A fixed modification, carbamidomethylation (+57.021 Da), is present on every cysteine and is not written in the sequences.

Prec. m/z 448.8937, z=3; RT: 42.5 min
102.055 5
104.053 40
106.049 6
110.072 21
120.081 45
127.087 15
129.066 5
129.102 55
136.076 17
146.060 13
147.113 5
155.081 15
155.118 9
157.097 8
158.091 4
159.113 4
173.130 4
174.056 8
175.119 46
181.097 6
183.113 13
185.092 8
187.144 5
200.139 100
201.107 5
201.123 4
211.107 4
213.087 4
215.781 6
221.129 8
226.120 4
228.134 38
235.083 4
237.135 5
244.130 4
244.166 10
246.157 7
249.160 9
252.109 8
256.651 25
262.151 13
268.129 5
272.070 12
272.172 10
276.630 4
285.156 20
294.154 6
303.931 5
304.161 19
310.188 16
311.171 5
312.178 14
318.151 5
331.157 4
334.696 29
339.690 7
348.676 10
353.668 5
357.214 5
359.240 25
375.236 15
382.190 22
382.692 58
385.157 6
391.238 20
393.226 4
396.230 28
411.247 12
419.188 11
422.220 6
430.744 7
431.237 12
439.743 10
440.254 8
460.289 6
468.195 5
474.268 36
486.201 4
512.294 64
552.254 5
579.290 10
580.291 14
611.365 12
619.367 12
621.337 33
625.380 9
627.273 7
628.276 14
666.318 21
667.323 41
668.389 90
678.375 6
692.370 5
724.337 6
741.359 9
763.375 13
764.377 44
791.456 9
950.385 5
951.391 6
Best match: NHKGDTAFDLAR
Posterior probability: 99%
Calculated mass: 1343.6582 Da
Matched intensity: 17%
Bond coverage: 8 of 11
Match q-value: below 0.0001
Observed mass: 1343.659 Da
Order taken from the database: N1-H2, K3-D5
Assigned peaks: 175.12 is y1+ +R | 246.16 is y2+ +A | 359.24 is y3+ +L | 474.27 is y4+ +D | 621.34 is y5+ +F | 311.17 is y5++ | 692.37 is y6+ +A | 252.11 is b2+ +NH | 552.25 is b5+ +KGD | 276.63 is b5++ | 724.34 is b7+ +TA | 158.09 is y1-NH3+ | 235.08 is b2-NH3+ | 318.15 is b6-H2O++ | 353.67 is b7-H2O++ | 110.07 is H immonium | 120.08 is F immonium
Probable co-eluting peptide: NLGVHISR, charge 2, m/z 448.26; its peaks: 228.13 is b2+ | 262.15 is y2+ | 285.16 is b3+ | 375.24 is y3+ | 512.29 is y4+ | 611.37 is y5+ | 668.39 is y6+

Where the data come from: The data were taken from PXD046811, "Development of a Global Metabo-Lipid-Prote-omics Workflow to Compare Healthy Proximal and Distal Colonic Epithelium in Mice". Origin (species): Mus musculus. Sample conditions: genotype: wild type; health: healthy. enzyme=trypsin. Fragment spectra were generated by HCD and measured on Q Exactive HF-X.